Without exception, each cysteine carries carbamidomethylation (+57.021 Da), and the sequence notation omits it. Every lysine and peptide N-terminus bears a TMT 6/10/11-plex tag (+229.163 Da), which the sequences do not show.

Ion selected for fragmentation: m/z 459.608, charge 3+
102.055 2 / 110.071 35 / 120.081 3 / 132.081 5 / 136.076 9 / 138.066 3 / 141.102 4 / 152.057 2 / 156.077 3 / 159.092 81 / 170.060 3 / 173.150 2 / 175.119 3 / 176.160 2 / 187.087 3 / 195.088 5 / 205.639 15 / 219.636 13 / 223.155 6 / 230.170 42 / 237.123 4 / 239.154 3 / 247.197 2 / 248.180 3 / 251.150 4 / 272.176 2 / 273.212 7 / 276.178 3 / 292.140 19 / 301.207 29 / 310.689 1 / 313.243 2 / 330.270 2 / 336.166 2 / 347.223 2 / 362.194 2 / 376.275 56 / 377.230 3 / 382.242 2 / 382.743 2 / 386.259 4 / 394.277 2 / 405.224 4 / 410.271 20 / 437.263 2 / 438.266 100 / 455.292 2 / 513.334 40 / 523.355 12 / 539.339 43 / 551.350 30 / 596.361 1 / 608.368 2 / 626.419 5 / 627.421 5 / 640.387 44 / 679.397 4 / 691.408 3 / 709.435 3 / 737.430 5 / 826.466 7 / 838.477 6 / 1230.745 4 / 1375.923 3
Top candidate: AHLWTYK - high, 99%
Mods: only the fixed ones | Calculated mass: 1375.8018 Da | Matched intensity: 76% | Taxon: Homo sapiens | Neutral mass: 1375.802 Da
Fragment ions: imm H (110.071); imm Y (136.076); imm W (159.092); b2++ (219.636); int(HL-CO) (223.155); whole tag (230.170); int(HL) (251.150); a1 (273.212); b3++ (276.178); b1 (301.207); y1 (376.275); y4-NH3++ (405.224); a2 (410.271); b2 (438.266); a3 (523.355); y2 (539.339); b3 (551.350); y3 (640.387); a4 (709.435); b4 (737.430); y4 (826.466); b5 (838.477)

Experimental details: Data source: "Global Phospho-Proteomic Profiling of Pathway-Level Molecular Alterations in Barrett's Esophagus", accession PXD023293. Organism of origin: Homo sapiens. The sample: material: esophageal biopsy; multiplexed: Barrett's esophagus, paired adjacent normal and non-Barrett's control biopsies. The digesting enzyme was trypsin. Instrument of acquisition: Q Exactive HF-X. Where isotope peaks gave a fragment's charge, it was converted to its singly charged m/z.